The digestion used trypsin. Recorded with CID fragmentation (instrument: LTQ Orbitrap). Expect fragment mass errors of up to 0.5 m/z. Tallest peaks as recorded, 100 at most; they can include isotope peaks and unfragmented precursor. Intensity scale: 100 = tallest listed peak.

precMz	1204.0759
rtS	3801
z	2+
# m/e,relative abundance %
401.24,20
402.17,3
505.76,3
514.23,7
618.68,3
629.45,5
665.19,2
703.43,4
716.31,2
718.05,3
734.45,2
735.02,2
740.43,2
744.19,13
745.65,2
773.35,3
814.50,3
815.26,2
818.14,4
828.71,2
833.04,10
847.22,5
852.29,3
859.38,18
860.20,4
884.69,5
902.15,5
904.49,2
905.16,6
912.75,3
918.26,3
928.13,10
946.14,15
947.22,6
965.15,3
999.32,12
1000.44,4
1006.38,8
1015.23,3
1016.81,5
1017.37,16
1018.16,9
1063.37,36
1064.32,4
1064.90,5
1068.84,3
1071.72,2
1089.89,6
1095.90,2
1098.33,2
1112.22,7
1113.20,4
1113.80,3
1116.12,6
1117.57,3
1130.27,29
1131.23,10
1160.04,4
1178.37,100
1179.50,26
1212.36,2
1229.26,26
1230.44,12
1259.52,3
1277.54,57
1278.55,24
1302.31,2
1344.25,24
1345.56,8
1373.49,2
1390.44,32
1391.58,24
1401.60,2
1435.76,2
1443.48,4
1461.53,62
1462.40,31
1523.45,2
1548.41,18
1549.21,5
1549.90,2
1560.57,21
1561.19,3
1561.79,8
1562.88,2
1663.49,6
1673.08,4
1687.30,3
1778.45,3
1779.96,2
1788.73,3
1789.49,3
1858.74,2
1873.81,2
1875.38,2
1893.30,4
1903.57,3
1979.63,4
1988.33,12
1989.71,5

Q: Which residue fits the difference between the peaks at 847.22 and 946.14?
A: The residue mass of valine (V) is 99.07, which matches the gap of 98.92.

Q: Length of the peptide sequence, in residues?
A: 21 residues long.

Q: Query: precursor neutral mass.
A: It is 2406.137 Da, since (m/z − 1.00728) × 2 gives that value.

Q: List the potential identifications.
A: LDFQDDLVALVDGFDDDLPER (prob. 90%)

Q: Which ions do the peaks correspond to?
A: 401.24 [y3], 514.23 [y4], 744.19 [y6], 859.38 [y7], 1006.38 [y8], 1063.37 [y9], 1178.37 [y10], 1277.54 [y11], 1390.44 [y12], 1461.53 [y13], 1560.57 [y14], 1788.73 [y16], 1089.89 [y19++], 847.22 [b7], 946.14 [b8], 1017.37 [b9], 1130.27 [b10], 1229.26 [b11], 1344.25 [b12], 1401.60 [b13], 1548.41 [b14], 1663.49 [b15], 1259.52 [y11-H2O], 1443.48 [y13-H2O], 716.31 [b6-H2O], 928.13 [b8-H2O], 999.32 [b9-H2O], 1212.36 [b11-NH3], 1989.71 [b18-NH3], 918.26 [a8], 402.17 [y3 isotope], 860.20 [y7 isotope], 947.22 [b8 isotope], 1064.32 [y9 isotope], 1131.23 [b10 isotope], 1179.50 [y10 isotope], 1230.44 [b11 isotope], 1278.55 [y11 isotope], 1391.58 [y12 isotope], 1462.40 [y13 isotope], 1549.21 [b14 isotope]

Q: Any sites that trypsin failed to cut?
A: Zero.

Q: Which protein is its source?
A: Uncharacterized protein (VNG_2207H, Q9HN84, Halobacterium salinarum), residues 72 to 92.